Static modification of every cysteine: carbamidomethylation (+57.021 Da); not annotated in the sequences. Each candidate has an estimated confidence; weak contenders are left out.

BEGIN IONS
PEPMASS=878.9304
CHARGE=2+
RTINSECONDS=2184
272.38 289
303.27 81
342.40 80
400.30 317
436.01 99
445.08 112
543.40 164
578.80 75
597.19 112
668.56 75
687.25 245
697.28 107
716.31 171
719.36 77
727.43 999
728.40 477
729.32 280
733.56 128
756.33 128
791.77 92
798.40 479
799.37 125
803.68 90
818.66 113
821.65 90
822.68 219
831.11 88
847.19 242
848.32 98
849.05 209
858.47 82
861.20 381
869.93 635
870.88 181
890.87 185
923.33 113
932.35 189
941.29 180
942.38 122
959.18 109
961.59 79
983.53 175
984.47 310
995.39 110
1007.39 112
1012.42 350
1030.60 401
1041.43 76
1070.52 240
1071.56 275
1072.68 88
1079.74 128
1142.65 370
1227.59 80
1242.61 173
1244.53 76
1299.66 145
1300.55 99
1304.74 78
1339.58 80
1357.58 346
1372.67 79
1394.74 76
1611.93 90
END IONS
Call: EEGAAGTASGQAPMVQPR - 99%
Formula: C71H117N23O27S
Matched intensity: 45%
Cleavages seen: 7 of 17
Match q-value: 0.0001
Labelled peaks:
  400.30 y_3
  727.43 y_6
  798.40 y_7
  983.53 y_9
  1070.52 y_10
  1242.61 y_12
  1299.66 y_13
  687.25 b_8
  1030.60 b_12
  1357.58 b_15
  756.33 b_9-H2O
  1012.42 b_12-H2O
  1339.58 b_15-H2O
  869.93 precursor-H2O++
  728.40 y_6 13C
  799.37 y_7 13C
  1300.55 y_13 13C

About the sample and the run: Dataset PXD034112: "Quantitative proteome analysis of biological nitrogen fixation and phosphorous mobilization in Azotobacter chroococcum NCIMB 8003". Label-free quantitative proteomics of the free-living diazotroph Azotobacter chroococcum grown under nitrogen-fixing (diazotrophic) and/or phosphorus-mobilizing conditions. Cells were sampled at matched growth and consumption rates to compare proteome changes between conditions. The dataset was later reanalysed to test how statistical methods affect functional enrichment. Recorded for this sample: organism: Azotobacter chroococcum; strain: NCIMB 8003; material: cells. Digestion enzyme: trypsin. The fragmentation method was CID, and the measurements were made on Orbitrap Fusion. Fragment tolerance: 0.5 m/z.